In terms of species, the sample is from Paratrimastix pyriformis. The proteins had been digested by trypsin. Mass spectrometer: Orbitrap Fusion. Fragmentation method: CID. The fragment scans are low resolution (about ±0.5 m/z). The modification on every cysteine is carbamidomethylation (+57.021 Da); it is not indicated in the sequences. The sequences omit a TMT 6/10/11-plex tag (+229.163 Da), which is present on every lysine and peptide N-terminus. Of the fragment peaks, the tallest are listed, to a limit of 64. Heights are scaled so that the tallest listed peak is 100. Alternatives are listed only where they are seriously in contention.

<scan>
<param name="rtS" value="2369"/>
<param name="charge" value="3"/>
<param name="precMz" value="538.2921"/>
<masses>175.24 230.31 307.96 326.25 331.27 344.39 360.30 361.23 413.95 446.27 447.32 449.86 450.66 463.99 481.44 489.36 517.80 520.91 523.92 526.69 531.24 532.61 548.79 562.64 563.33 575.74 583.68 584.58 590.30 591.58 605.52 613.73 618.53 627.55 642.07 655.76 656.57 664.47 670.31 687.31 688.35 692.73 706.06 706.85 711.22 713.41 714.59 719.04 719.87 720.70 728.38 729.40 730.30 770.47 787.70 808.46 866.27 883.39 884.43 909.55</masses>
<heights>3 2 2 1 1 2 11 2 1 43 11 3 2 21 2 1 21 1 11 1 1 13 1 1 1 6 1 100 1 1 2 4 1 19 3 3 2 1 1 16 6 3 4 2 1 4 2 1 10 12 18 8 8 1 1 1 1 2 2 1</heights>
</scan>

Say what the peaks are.
m/z 175.24: y1 +R
m/z 360.30: y3 +GQ
m/z 687.31: y6 +PTE
m/z 344.39: y6++
m/z 584.58: y11++
m/z 642.07: y12++ +D
m/z 446.27: b2 +TD
m/z 713.41: b5 +APV
m/z 463.99: b7++ +GR
m/z 627.55: b10++ +PTE
m/z 655.76: b11++ +G
m/z 719.87: b12++ +Q
m/z 883.39: y8-NH3
m/z 532.61: precursor-H2O+++
m/z 361.23: y3 isotope
m/z 447.32: b2 isotope
m/z 688.35: y6 isotope
m/z 714.59: b5 isotope

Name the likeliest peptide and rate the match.
TDAPVGRPTEGQR, firm